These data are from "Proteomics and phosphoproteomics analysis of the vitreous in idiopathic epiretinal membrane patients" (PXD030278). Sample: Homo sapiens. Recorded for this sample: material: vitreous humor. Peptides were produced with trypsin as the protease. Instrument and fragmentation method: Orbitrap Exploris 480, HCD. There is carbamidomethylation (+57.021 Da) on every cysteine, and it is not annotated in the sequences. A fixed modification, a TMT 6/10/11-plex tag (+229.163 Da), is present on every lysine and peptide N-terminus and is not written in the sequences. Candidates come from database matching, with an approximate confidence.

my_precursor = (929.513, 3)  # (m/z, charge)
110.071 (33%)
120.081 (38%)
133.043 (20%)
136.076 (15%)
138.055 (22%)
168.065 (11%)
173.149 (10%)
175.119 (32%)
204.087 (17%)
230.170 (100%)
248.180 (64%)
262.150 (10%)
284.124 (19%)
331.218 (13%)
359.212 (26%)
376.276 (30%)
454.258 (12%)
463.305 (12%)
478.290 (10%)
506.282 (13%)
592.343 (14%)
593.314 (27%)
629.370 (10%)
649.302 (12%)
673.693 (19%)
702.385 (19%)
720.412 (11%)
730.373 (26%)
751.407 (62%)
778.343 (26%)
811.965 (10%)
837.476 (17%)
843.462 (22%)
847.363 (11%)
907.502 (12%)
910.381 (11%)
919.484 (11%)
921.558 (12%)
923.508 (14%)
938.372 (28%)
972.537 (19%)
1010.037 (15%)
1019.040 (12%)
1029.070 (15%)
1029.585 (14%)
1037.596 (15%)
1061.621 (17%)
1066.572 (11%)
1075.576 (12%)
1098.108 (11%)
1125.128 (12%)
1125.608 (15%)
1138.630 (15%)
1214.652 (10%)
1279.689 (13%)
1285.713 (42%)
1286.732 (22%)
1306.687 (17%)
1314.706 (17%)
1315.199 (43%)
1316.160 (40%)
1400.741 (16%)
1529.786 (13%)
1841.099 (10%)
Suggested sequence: EFSHLGKEDFTSLSLVLYSR
Certainty: confident, 99%
Close rivals: none
Mods: only the fixed ones
Bonds covered: 16 of 19
Protein: Vitamin D-binding protein (GC, P02774)
Residues whose order the peaks leave open: G6-K7, S12-L13, L17-Y18
Ions assigned: 175.12: y1; 262.15: y2; 837.48: y7; 1037.60: y9; 1138.63: y10; 1285.71: y11; 1400.74: y12; 1529.79: y13; 972.54: y15++; 1029.07: y16++; 1214.65: y19++; 359.21: b1; 506.28: b2; 593.31: b3; 730.37: b4; 843.46: b5; 629.37: b7++; 751.41: b9++; 1019.04: b14++; 1075.58: b15++; 1125.13: b16++; 1306.69: b19++; 1010.04: b14-H2O++; 1066.57: b15-H2O++; 331.22: a1; 478.29: a2; 923.51: p-H2O+++; 110.07: imm. H; 120.08: imm. F; 136.08: imm. Y; 230.17: whole tag